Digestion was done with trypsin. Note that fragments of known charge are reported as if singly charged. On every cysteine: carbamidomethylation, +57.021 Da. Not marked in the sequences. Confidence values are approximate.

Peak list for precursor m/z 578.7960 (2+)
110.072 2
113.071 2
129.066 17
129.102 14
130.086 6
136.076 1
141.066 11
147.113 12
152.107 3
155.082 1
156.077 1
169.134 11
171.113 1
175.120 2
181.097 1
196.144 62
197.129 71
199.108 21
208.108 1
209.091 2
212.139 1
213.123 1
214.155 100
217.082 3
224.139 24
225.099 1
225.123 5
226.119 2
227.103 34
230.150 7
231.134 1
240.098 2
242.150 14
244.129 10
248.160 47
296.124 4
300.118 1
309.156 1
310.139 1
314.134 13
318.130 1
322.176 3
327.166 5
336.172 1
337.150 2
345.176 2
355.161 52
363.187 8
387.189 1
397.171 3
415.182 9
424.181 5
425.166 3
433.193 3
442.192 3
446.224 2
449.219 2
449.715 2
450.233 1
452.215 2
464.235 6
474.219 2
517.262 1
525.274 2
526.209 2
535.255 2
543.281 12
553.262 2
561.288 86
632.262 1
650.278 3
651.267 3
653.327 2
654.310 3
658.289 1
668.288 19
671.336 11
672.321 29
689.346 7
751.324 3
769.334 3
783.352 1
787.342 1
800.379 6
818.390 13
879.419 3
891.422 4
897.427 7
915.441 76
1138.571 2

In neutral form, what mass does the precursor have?
1155.577 Da, which is the difference m/z − 1.00728 multiplied by 2.

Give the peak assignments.
147.113 -> y1; 248.160 -> y2; 363.187 -> y3; 464.235 -> y4; 561.288 -> y5; 689.346 -> y6; 345.176 -> y6^2+; 818.390 -> y7; 915.441 -> y8; 242.150 -> b2; 129.102 -> y1-H2O; 130.086 -> y1-NH3; 230.150 -> y2-H2O; 231.134 -> y2-NH3; 446.224 -> y4-H2O; 543.281 -> y5-H2O; 671.336 -> y6-H2O; 672.321 -> y6-NH3; 336.172 -> y6-H2O^2+; 800.379 -> y7-H2O; 897.427 -> y8-H2O; 449.219 -> y8-H2O^2+; 449.715 -> y8-NH3^2+; 224.139 -> b2-H2O; 225.123 -> b2-NH3; 322.176 -> b3-NH3; 450.233 -> b4-H2O; 891.422 -> b8-H2O; 214.155 -> a2; 171.113 -> int PT-CO; 181.097 -> int PT-H2O; 199.108 -> int PT; 209.091 -> int PE-H2O; 217.082 -> int TD; 226.119 -> int QP; 227.103 -> int PE; 296.124 -> int PTD-H2O; 300.118 -> int TDT-H2O; 309.156 -> int QPT-H2O; 314.134 -> int PTD; 318.130 -> int TDT; 327.166 -> int QPT; 337.150 -> int PEQ-H2O; 355.161 -> int PEQ; 415.182 -> int PTDT; 442.192 -> int QPTD; 452.215 -> int PEQP; 553.262 -> int PEQPT; 668.288 -> int PEQPTD

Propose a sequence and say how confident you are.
{"QLPEQPTDTK": "99%"}

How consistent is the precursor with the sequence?
The calculated m/z comes out at 578.7959, for an error of +0.2 ppm.

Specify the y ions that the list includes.
y1, y2, y3, y4, y5, y6, y7 and y8.